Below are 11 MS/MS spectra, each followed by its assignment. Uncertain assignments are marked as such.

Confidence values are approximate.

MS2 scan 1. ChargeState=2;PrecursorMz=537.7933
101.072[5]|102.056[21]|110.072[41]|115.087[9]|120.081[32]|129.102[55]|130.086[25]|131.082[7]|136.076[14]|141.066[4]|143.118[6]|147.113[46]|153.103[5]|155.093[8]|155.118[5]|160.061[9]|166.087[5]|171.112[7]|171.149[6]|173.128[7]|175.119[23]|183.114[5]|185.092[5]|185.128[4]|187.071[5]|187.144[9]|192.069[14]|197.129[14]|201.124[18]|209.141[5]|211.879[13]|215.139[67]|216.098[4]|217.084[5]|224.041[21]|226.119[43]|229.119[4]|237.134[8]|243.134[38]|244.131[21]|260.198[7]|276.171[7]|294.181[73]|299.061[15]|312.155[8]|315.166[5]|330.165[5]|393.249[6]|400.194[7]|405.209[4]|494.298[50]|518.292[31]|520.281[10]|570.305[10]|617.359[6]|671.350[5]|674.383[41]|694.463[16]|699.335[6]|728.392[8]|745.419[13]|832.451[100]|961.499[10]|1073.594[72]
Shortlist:
1) LESAGVIE(+14.02)SR	0.80
2) none of these	0.20
Precursor neutral mass: 1073.572 Da
Explained peaks: 102.056 = imm E | 175.119 = y(1)+ | 215.139 = a(2)+ | 216.098 = int SAG | 243.134 = b(2)+ | 312.155 = b(3)-H2O+ | 315.166 = int SAGV | 330.165 = b(3)+ | 405.209 = y(3)+ | 518.292 = y(4)+ | 617.359 = y(5)+ | 674.383 = y(6)+ | 728.392 = y(7)-NH3+ | 745.419 = y(7)+ | 832.451 = y(8)+ | 961.499 = y(9)+

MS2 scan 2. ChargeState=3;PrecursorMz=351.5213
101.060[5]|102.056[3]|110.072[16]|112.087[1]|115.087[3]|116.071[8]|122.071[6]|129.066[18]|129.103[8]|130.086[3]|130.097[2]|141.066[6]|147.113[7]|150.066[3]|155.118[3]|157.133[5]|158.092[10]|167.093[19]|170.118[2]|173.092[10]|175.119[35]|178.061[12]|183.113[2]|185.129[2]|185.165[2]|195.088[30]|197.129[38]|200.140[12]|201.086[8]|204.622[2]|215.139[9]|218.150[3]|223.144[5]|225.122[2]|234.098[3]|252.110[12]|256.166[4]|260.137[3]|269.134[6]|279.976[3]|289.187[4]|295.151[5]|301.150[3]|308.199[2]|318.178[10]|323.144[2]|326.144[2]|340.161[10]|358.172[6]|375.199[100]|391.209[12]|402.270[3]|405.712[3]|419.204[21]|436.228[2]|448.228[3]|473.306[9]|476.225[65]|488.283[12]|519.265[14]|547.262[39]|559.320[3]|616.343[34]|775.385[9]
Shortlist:
1) EIGHGALGE(+14.02)R	0.90
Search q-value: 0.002; Precursor neutral mass: 1051.542 Da
Explained peaks: 102.056 = a(1)+ | 110.072 = imm H | 112.087 = imm R-NH3 | 129.066 = int GA | 157.133 = int AL-CO | 158.092 = y(1)-NH3+ | 167.093 = int GH-CO | 173.092 = int GE(+14.02)-CO | 175.119 = y(1)+ | 185.129 = int AL | 195.088 = int GH | 201.086 = int GE(+14.02) | 215.139 = a(2)+ | 225.122 = b(2)-H2O+ | 252.110 = int GHG | 301.150 = y(2)-NH3+ | 318.178 = y(2)+ | 323.144 = int GHGA | 358.172 = y(3)-NH3+ | 375.199 = y(3)+ | 405.712 = y(8)++ | 419.204 = b(4)-H2O+ | 476.225 = b(5)-H2O+ | 488.283 = y(4)+ | 547.262 = b(6)-H2O+ | 559.320 = y(5)+ | 616.343 = y(6)+

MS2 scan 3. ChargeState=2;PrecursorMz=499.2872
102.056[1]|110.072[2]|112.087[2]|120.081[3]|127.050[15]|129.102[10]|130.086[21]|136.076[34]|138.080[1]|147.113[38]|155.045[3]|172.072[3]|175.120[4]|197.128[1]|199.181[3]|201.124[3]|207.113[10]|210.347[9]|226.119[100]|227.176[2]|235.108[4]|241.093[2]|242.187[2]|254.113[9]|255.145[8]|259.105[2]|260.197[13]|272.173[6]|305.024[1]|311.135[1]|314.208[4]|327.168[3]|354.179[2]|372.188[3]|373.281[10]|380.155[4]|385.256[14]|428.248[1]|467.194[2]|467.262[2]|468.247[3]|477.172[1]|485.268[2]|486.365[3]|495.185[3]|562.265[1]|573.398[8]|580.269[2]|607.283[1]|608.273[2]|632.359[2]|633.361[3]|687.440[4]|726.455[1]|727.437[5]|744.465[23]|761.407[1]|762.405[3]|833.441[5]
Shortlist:
1) N(-17.03)GVGNSILIK	0.65
2) none of these	0.35
Precursor neutral mass: 996.560 Da
Explained peaks: 127.050 = a(2)+ | 129.102 = y(1)-H2O+ | 130.086 = y(1)-NH3+ | 147.113 = y(1)+ | 155.045 = b(2)+ | 172.072 = int GN | 199.181 = int IL-CO | 201.124 = int SI | 226.119 = a(3)+ | 227.176 = int IL | 241.093 = int GNS-H2O | 242.187 = y(2)-H2O+ | 254.113 = b(3)+ | 259.105 = int GNS | 260.197 = y(2)+ | 311.135 = b(4)+ | 314.208 = int SIL | 372.188 = int GNSI | 373.281 = y(3)+ | 428.248 = int NSIL | 486.365 = y(4)+ | 495.185 = b(6)-NH3+ | 573.398 = y(5)+ | 607.283 = b(7)-H2O+ | 608.273 = b(7)-NH3+ | 687.440 = y(6)+ | 726.455 = y(7)-H2O+ | 727.437 = y(7)-NH3+ | 744.465 = y(7)+

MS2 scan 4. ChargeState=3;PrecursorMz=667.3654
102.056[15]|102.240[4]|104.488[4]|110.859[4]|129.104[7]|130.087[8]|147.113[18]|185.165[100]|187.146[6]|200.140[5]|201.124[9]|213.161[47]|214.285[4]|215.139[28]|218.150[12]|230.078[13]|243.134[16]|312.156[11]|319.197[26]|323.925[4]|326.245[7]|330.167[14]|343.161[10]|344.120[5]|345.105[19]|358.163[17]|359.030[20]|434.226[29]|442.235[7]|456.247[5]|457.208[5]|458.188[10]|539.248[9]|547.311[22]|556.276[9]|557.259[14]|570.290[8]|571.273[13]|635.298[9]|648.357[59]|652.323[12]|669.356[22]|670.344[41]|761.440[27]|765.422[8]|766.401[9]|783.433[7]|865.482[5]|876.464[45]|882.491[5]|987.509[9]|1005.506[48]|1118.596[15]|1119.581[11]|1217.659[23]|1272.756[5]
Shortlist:
1) VIDNN(+0.98)IIVLEDLTLDTAK	0.70
2) VIDN(+0.98)NIIVLEDLTLDTAK	0.25
The site of the modification is ambiguous.
Precursor neutral mass: 1999.074 Da
Explained peaks, assuming the first: 102.056 = imm E | 129.104 = y(1)-H2O+ | 130.087 = y(1)-NH3+ | 147.113 = y(1)+ | 185.165 = a(2)+ | 187.146 = int LT-CO | 200.140 = y(2)-H2O+ | 201.124 = y(2)-NH3+ | 213.161 = b(2)+ | 215.139 = int LT | 218.150 = y(2)+ | 230.078 = int DN | 243.134 = int LE | 312.156 = int DLT-H2O | 319.197 = y(3)+ | 326.245 = int IIV | 330.167 = int DLT | 343.161 = int IDN | 345.105 = int DNN(+0.98) | 358.163 = int LED | 434.226 = y(4)+ | 442.235 = b(4)+ | 456.247 = int NN(+0.98)II | 458.188 = int IDNN(+0.98) | 539.248 = b(5)-H2O+ | 547.311 = y(5)+ | 557.259 = b(5)+ | 648.357 = y(6)+ | 652.323 = b(6)-H2O+ | 670.344 = b(6)+ | 761.440 = y(7)+ | 765.422 = b(7)-H2O+ | 766.401 = b(7)-NH3+ | 783.433 = b(7)+ | 876.464 = y(8)+ | 882.491 = b(8)+ | 987.509 = y(9)-H2O+ | 1005.506 = y(9)+ | 1118.596 = y(10)+ | 1217.659 = y(11)+

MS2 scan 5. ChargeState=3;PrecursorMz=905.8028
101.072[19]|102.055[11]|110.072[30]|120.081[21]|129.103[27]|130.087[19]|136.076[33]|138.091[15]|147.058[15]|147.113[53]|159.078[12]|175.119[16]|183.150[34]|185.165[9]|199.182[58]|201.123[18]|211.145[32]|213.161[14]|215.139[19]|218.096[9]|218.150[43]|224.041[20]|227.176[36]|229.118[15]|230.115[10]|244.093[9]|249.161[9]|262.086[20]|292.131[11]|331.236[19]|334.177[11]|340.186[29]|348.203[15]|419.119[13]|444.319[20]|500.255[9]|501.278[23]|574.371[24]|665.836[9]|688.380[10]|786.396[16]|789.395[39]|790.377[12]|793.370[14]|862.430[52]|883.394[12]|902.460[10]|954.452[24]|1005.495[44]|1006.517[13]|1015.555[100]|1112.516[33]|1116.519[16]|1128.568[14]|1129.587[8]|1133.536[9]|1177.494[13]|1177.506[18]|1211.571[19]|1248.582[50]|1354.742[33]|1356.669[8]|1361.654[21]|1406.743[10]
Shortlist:
1) ILPLHPESGAPLELDQE[+14.0157]C[+71.0371]EDLLAK	0.40
2) none of these	0.60
Precursor neutral mass: 2714.387 Da
Explained peaks: 101.072 = imm Q | 102.055 = imm E | 110.072 = imm H | 129.103 = y(1)-H2O+ | 130.087 = y(1)-NH3+ | 147.113 = y(1)+ | 183.150 = int LP-CO | 199.182 = a(2)+ | 201.123 = y(2)-NH3+ | 211.145 = int LP | 218.150 = y(2)+ | 227.176 = b(2)+ | 229.118 = int LD | 244.093 = int DQ | 331.236 = y(3)+ | 340.186 = int PLE | 348.203 = int PLH | 444.319 = y(4)+ | 574.371 = b(5)+ | 688.380 = y(6)+ | 862.430 = y(7)+ | 1005.495 = y(8)+ | 1015.555 = b(10)+ | 1116.519 = y(9)-NH3+ | 1133.536 = y(9)+ | 1248.582 = y(10)+ | 1354.742 = b(13)+ | 1361.654 = y(11)+

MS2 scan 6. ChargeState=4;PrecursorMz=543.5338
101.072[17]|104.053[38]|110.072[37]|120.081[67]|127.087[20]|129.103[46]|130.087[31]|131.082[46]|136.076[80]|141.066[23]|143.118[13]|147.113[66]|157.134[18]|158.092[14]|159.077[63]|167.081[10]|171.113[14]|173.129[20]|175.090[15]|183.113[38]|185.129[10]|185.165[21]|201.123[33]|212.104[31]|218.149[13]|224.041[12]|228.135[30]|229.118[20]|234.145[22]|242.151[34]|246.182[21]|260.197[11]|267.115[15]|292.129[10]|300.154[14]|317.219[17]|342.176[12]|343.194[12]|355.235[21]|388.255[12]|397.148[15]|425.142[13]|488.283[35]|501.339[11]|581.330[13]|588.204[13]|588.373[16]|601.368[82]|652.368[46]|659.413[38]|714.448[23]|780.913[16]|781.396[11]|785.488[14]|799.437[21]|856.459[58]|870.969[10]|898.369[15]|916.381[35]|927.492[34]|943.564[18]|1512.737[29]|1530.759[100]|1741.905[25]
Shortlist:
1) LN(+0.98)AMYQAAHHQFVASALAVK	0.85
2) none of these	0.15
Precursor neutral mass: 2170.106 Da
Explained peaks: 101.072 = imm Q | 104.053 = imm M | 110.072 = imm H | 120.081 = imm F | 129.103 = y(1)-H2O+ | 130.087 = y(1)-NH3+ | 136.076 = imm Y | 147.113 = y(1)+ | 201.123 = a(2)+ | 229.118 = b(2)+ | 246.182 = y(2)+ | 300.154 = b(3)+ | 317.219 = y(3)+ | 355.235 = int ALAV | 501.339 = y(5)+ | 588.373 = y(6)+ | 659.413 = y(7)+ | 780.913 = y(15)-NH3++ | 870.969 = y(16)++ | 927.492 = y(17)-H2O++

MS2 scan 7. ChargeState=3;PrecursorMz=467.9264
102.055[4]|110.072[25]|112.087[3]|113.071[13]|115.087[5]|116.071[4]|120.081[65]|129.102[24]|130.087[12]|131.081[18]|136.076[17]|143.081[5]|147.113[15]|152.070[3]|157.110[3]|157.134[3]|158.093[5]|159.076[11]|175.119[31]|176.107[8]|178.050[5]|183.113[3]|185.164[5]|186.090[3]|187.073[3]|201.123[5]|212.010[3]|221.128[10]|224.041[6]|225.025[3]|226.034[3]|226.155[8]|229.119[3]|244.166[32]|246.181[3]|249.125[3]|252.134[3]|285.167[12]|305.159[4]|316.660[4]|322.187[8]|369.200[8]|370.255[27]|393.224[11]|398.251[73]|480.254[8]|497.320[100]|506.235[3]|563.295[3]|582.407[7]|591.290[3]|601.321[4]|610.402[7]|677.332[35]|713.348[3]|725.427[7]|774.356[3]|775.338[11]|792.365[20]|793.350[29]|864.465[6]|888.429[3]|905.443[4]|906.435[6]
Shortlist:
1) RGAIVIDNT(-18.01)SAFR	0.85
2) none of these	0.15
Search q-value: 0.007; Precursor neutral mass: 1400.757 Da
Explained peaks: 112.087 = imm R-NH3 | 120.081 = imm F | 131.081 = int SA-CO | 157.110 = y(1)-H2O+ | 158.093 = y(1)-NH3+ | 159.076 = int SA | 175.119 = y(1)+ | 201.123 = int ID-CO | 229.119 = int ID | 285.167 = b(3)+ | 305.159 = y(2)-NH3+ | 322.187 = y(2)+ | 370.255 = a(4)+ | 393.224 = y(3)+ | 398.251 = b(4)+ | 480.254 = y(4)+ | 497.320 = b(5)+ | 563.295 = y(5)+ | 582.407 = a(6)+ | 610.402 = b(6)+ | 677.332 = y(6)+ | 725.427 = b(7)+ | 774.356 = y(7)-H2O+ | 775.338 = y(7)-NH3+ | 792.365 = y(7)+ | 888.429 = y(8)-NH3+ | 905.443 = y(8)+

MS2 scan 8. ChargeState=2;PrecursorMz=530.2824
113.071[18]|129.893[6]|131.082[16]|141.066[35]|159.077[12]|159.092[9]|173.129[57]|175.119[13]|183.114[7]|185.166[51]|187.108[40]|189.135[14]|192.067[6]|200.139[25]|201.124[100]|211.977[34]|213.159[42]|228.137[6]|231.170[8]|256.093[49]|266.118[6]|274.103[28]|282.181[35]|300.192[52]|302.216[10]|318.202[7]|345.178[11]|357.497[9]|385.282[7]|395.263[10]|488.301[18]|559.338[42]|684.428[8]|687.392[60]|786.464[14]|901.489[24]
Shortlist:
1) GTDVQAWIR(+14.02)	0.85
2) none of these	0.15
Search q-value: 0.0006; Precursor neutral mass: 1058.550 Da
Explained peaks: 131.082 = a(2)+ | 141.066 = b(2)-H2O+ | 159.077 = b(2)+ | 159.092 = imm W | 189.135 = y(1)+ | 256.093 = b(3)-H2O+ | 274.103 = b(3)+ | 302.216 = y(2)+ | 488.301 = y(3)+ | 559.338 = y(4)+ | 687.392 = y(5)+ | 786.464 = y(6)+ | 901.489 = y(7)+

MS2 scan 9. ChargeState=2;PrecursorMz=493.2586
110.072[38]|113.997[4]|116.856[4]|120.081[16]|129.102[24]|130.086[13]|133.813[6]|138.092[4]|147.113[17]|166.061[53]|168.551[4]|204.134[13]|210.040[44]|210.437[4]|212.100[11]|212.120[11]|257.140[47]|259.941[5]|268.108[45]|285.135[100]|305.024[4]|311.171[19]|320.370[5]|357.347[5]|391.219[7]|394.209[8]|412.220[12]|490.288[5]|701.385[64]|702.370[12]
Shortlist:
1) FHPNVTE(+14.02)K	0.85
2) none of these	0.15
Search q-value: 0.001; Precursor neutral mass: 984.503 Da
Explained peaks: 110.072 = imm H | 120.081 = imm F | 129.102 = y(1)-H2O+ | 130.086 = y(1)-NH3+ | 147.113 = y(1)+ | 257.140 = a(2)+ | 285.135 = b(2)+ | 311.171 = int PNV | 391.219 = y(3)+ | 412.220 = int PNVT | 490.288 = y(4)+ | 701.385 = y(6)+

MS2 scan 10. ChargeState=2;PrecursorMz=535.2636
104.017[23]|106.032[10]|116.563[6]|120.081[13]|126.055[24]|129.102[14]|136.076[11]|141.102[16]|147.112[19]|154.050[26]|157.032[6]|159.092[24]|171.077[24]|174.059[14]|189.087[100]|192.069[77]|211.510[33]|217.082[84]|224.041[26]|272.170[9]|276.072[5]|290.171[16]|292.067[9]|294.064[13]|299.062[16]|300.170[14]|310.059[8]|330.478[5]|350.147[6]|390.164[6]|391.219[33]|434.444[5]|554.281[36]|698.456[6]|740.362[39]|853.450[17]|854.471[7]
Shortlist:
1) SELWYTE(+14.02)K	0.90
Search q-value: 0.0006; Precursor neutral mass: 1068.513 Da
Explained peaks: 129.102 = y(1)-H2O+ | 136.076 = imm Y | 147.112 = y(1)+ | 159.092 = imm W | 189.087 = a(2)+ | 217.082 = b(2)+ | 290.171 = y(2)+ | 300.170 = int LW | 350.147 = int WY | 391.219 = y(3)+ | 554.281 = y(4)+ | 740.362 = y(5)+ | 853.450 = y(6)+

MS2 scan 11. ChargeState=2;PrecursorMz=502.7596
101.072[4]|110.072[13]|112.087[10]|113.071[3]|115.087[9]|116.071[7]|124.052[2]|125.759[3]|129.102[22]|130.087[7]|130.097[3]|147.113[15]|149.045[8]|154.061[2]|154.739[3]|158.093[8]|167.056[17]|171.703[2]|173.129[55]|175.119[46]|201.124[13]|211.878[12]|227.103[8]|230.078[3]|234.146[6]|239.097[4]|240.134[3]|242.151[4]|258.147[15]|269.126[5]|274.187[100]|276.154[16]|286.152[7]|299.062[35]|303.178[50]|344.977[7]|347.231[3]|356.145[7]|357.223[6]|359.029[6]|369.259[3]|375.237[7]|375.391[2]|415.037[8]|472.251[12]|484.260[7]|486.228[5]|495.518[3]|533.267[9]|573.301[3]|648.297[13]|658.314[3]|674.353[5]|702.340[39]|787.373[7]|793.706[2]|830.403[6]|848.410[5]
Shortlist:
1) SLRDTEQR	0.99
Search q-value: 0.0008; Precursor neutral mass: 1003.505 Da; Cleavage: one end was not made by the enzyme
Explained peaks: 101.072 = imm Q | 112.087 = imm R-NH3 | 158.093 = y(1)-NH3+ | 173.129 = a(2)+ | 175.119 = y(1)+ | 201.124 = b(2)+ | 286.152 = y(2)-NH3+ | 303.178 = y(2)+ | 357.223 = b(3)+ | 472.251 = b(4)+ | 533.267 = y(4)+ | 573.301 = b(5)+ | 648.297 = y(5)+ | 702.340 = b(6)+ | 787.373 = y(6)-NH3+ | 830.403 = b(7)+

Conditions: The sample originates from Bacillus subtilis subsp. subtilis str. 168. The peptides come from proteins digested with trypsin. Mass spectrometer: Q Exactive.